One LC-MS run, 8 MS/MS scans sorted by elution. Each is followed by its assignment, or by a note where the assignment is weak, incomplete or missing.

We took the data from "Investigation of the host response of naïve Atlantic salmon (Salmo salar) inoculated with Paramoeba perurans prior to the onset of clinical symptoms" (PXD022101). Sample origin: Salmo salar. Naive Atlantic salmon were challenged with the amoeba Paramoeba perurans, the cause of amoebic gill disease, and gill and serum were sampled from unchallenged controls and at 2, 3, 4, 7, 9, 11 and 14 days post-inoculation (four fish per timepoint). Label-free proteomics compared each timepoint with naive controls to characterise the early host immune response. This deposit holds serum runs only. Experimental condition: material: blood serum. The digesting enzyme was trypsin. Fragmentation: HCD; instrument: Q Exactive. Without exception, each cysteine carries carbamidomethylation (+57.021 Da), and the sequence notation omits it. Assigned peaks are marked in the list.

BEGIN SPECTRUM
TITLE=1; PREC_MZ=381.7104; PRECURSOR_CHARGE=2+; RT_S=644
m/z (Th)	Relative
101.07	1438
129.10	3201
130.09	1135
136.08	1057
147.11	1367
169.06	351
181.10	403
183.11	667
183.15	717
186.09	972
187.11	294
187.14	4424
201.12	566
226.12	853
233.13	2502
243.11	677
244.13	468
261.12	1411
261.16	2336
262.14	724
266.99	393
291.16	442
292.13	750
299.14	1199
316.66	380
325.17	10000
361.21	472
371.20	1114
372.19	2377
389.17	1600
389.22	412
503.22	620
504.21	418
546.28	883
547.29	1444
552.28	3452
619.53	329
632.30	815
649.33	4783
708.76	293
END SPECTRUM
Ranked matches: no reliable match
Neutral mass: 761.406 Da

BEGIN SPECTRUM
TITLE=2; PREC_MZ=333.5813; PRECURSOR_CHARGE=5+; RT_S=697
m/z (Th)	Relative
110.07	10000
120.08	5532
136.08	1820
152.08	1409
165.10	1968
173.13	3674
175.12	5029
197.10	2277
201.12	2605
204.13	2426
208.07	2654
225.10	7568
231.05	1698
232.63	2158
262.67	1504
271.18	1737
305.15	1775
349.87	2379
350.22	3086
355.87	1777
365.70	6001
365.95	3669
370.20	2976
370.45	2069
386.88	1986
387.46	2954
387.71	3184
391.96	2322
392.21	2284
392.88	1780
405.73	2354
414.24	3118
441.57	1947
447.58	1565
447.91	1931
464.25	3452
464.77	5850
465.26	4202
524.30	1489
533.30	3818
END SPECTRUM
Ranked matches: none found
Neutral mass: 1662.870 Da

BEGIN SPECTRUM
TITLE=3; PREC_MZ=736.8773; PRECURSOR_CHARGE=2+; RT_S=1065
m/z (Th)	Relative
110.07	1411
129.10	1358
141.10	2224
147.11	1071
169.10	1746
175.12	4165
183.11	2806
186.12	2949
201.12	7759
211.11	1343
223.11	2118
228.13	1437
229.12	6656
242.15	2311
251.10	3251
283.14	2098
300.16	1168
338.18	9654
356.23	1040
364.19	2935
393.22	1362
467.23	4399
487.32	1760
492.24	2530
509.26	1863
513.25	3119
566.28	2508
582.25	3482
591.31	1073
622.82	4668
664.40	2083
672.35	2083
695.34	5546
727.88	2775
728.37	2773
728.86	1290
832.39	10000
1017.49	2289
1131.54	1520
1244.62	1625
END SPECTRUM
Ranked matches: unknown
Neutral mass: 1471.740 Da

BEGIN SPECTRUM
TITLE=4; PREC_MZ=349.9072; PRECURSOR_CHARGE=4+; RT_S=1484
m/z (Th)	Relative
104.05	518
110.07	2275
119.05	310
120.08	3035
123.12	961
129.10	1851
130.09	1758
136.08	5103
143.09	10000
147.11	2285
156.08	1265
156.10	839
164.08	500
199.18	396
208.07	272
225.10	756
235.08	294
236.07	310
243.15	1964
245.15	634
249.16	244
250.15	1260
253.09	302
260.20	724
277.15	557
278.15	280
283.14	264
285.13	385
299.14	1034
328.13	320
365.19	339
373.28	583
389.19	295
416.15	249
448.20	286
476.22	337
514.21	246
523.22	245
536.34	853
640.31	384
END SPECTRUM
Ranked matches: no peptide assigned
Neutral mass: 1395.600 Da

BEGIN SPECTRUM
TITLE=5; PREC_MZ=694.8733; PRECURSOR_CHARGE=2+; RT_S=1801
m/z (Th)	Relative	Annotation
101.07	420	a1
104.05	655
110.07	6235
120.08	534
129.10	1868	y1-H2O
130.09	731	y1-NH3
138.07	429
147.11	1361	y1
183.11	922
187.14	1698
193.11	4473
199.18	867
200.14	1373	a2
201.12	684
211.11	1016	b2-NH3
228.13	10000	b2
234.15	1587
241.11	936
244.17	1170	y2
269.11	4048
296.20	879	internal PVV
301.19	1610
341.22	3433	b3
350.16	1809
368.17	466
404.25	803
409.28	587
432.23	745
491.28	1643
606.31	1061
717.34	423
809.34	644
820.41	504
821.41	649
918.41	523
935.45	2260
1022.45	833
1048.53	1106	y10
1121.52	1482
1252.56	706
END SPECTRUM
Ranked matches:
#1 QVLSYDPVVGSPK | about even
Neutral mass: 1387.732 Da
Apparently also in the isolation window: HMVNVDMMMGPK (2+, m/z 695.31): b2 269.11, y3 301.19, b3 368.17, y4 432.23, y7 809.34, y9 1022.45, y10 1121.52, y11 1252.56

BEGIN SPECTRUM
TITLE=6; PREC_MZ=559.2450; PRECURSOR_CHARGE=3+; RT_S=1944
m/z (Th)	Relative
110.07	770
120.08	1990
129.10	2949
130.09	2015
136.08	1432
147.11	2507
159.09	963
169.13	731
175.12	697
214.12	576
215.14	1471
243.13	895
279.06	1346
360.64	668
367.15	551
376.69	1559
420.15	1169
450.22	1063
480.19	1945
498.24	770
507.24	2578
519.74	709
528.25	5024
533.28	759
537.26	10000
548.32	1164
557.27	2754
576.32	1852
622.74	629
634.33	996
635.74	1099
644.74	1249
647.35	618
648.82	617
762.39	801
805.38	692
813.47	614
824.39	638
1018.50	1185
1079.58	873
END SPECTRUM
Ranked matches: none found
Neutral mass: 1674.713 Da

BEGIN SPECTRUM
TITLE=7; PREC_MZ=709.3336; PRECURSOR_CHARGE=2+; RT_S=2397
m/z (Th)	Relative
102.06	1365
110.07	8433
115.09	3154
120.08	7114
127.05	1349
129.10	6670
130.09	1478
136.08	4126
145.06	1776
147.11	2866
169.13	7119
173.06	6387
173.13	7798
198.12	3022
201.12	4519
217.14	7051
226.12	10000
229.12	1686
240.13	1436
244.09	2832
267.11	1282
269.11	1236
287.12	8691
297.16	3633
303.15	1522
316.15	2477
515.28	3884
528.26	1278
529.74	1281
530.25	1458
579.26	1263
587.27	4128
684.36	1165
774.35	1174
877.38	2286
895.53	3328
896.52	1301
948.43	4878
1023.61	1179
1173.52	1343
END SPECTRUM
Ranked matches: unknown
Neutral mass: 1416.653 Da

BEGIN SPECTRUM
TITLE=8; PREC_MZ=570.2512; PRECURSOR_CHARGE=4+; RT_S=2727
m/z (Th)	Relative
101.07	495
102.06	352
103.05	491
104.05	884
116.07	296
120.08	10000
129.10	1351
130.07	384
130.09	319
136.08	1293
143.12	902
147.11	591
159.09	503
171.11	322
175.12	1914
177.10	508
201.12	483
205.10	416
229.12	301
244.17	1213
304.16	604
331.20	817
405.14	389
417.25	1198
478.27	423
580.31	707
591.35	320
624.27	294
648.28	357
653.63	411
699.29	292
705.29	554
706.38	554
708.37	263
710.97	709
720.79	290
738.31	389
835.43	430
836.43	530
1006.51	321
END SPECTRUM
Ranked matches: no peptide assigned
Neutral mass: 2276.976 Da